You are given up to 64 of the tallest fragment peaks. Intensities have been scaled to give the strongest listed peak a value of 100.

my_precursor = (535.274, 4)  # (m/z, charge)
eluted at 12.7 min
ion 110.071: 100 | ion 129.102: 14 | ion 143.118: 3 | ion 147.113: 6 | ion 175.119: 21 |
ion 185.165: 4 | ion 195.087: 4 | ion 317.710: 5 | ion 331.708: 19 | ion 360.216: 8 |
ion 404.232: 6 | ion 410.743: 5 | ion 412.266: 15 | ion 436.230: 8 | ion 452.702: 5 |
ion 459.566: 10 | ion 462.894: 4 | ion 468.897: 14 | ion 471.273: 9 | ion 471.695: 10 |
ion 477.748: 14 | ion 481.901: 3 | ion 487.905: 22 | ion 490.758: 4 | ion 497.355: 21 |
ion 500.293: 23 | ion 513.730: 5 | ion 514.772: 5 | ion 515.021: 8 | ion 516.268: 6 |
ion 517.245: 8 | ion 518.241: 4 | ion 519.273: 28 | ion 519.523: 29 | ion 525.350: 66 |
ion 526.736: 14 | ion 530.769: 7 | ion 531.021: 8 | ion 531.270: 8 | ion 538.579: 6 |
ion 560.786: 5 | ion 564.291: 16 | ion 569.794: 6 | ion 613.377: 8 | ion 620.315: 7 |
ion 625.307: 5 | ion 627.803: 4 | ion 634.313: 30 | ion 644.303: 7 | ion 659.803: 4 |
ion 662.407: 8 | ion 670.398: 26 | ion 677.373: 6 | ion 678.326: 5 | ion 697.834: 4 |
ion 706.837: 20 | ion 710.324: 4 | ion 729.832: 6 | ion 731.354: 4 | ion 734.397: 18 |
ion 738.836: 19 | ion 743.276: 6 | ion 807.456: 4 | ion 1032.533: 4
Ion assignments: 175.119 (y1 +R), 564.291 (y5), 677.373 (y6 +I), 734.397 (y7 +G), 436.230 (y8²⁺ +H), 659.803 (y12²⁺), 710.324 (y13²⁺ +T), 738.836 (y14²⁺ +G), 538.579 (y15³⁺ +H), 412.266 (b4), 525.350 (b5 +L), 662.407 (b6 +H), 331.708 (b6²⁺), 360.216 (b7²⁺ +G), 410.743 (b8²⁺ +T), 490.758 (b9²⁺ +C[Carbamidomethyl]), 569.794 (b11²⁺ +TG), 634.313 (b12²⁺ +E), 468.897 (b13³⁺ +H), 731.354 (b14²⁺ +G), 487.905 (b14³⁺), 500.293 (y5-CH4SO), 613.377 (y6-CH4SO), 670.398 (y7-CH4SO), 807.456 (y8-CH4SO), 404.232 (y8-CH4SO²⁺), 627.803 (y12-CH4SO²⁺), 678.326 (y13-CH4SO²⁺), 706.837 (y14-CH4SO²⁺), 729.832 (y14-H2O²⁺), 560.786 (b11-H2O²⁺), 625.307 (b12-H2O²⁺), 497.355 (a5), 519.273 (precursor-CH4SO⁴⁺), 530.769 (precursor-H2O⁴⁺), 531.021 (precursor-NH3⁴⁺), 195.087 (internal HG), 110.071 (imm(H)), 519.523 (precursor-CH4SO⁴⁺ M+1), 531.270 (precursor-NH3⁴⁺ M+1)
Likeliest peptide: RALALHGTC[Carbamidomethyl]TGEHGIGM[Oxidation]GKR
Probability: 99%
Elemental formula: C87H148N32O27S2 | Theoretical neutral mass: 2137.0633 Da | Protein's organism: Homo sapiens | Measured neutral mass: 2137.067 Da

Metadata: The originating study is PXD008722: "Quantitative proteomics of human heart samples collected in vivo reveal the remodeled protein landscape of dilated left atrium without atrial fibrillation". The analysed material came from Homo sapiens. Experimental condition: material: right atrium biopsy; clinical group: mitral valve regurgitation; fraction: 11. Digestion protease: trypsin. Peptides were fragmented with HCD and the spectra were recorded on Q Exactive.